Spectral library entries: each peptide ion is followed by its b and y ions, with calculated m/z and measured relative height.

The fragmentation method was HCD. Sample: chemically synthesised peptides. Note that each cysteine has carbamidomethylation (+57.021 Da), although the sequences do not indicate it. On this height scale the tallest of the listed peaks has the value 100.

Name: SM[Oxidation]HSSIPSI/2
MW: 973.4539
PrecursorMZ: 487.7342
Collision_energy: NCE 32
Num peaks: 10
110.07 16 immonium H
132.10 30 y1
219.13 42 y2
235.07 2 b2
316.19 100 y3
372.13 17 b3
459.17 31 b4
546.20 35 b5
659.28 50 b6
843.37 7 b8

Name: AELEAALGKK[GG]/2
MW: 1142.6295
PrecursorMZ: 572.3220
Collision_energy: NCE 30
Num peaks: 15
201.09 90 b2
261.16 23 y1
314.17 49 b3
351.22 1 y6^2
389.25 17 y2
443.21 17 b4
446.27 81 y3
472.28 12 y8^2
514.25 12 b5
559.36 58 y4
585.29 14 b6
630.39 70 y5
701.43 100 y6
830.47 57 y7
943.56 30 y8

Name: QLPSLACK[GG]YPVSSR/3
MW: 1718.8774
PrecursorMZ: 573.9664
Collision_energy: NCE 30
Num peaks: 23
175.12 3 y1
242.15 13 b2
262.15 2 y2
273.16 14 y5^2
349.18 13 y3
354.69 2 y6^2
448.25 8 y4
475.76 2 y7^2
545.30 100 y5
555.77 7 y8^2
591.29 6 y9^2
647.83 4 y10^2
691.35 5 y11^2
708.37 26 y6
739.87 54 y12^2
770.39 2 b7
773.39 1 b13^2
796.42 2 y13^2
950.51 9 y7
1110.54 9 y8
1181.57 7 y9
1294.66 2 y10
1381.69 1 y11

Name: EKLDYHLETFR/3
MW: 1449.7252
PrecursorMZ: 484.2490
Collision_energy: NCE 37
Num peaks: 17
175.12 38 y1
258.14 3 b2
322.19 10 y2
371.23 2 b3
401.71 99 y6^2
423.24 44 y3
450.23 3 b7^2
483.25 23 y7^2
486.26 2 b4
540.76 14 y8^2
552.28 78 y4
597.30 10 y9^2
665.36 100 y5
786.38 2 b6
802.42 21 y6
965.48 7 y7
1080.51 5 y8

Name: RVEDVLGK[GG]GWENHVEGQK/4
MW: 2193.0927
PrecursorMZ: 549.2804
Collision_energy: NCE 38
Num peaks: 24
147.11 9 y1
233.13 4 y6^3
256.18 2 b2
271.14 5 y7^3
300.16 5 b5^2
332.19 10 y3
349.19 2 y6^2
385.22 7 b3
406.21 2 y7^2
461.24 12 y4
500.25 100 b4
560.30 9 y5
563.77 2 y9^2
592.28 11 y10^2
599.31 50 b5
692.35 1 b11^2
697.36 6 y6
712.40 12 b6
741.86 3 y12^2
769.42 8 b7
811.41 6 y7
940.45 6 y8
1126.53 2 y9
1183.55 7 y10

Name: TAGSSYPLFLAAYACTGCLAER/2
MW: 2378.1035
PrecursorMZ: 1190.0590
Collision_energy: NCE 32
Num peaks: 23
173.09 11 b2
175.12 20 y1
230.11 7 b3
304.16 7 y2
317.15 7 b4
375.20 10 y3
404.18 5 b5
488.28 6 y4
567.24 10 b6
648.31 5 y5
705.33 15 y6
806.38 15 y7
906.94 4 y16^2
966.41 34 y8
1037.45 65 y9
1108.57 2 b11
1200.51 70 y10
1271.55 77 y11
1342.59 100 y12
1455.67 56 y13
1602.74 33 y14
1715.82 6 y15
1812.88 76 y16

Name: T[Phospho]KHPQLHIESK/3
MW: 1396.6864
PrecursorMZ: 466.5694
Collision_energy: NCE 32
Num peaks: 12
147.11 11 y1
234.14 39 y2
307.17 11 y5^2
363.19 10 y3
363.71 3 y6^2
427.74 2 y7^2
476.27 100 y4
544.80 44 y9^2
613.33 22 y5
726.41 18 y6
854.47 8 y7
951.53 16 y8

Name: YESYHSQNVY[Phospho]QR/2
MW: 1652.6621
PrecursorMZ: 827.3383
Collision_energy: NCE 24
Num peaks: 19
175.12 10 y1
293.11 7 b2
303.18 8 y2
380.15 3 b3
546.21 26 y3
556.24 41 y8^2
637.77 18 y9^2
645.28 10 y4
680.27 34 b5
681.29 100 y10^2
745.81 4 y11^2
759.32 16 y5
767.30 12 b6
887.38 8 y6
895.36 9 b7
974.41 64 y7
1009.40 4 b8
1108.47 21 b9
1111.47 29 y8

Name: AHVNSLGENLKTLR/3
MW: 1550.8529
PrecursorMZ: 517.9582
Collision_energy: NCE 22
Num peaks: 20
175.12 2 y1
209.10 45 b2
308.17 16 b3
372.74 4 y6^2
389.25 4 y3
422.21 2 b4
437.26 1 y7^2
465.77 4 y8^2
522.31 4 y9^2
565.83 7 y10^2
622.33 2 b6
622.85 45 y11^2
630.43 2 y5
672.39 100 y12^2
679.35 2 b7
689.38 1 b13^2
744.47 1 y6
808.39 3 b8
922.44 2 b9
930.54 3 y8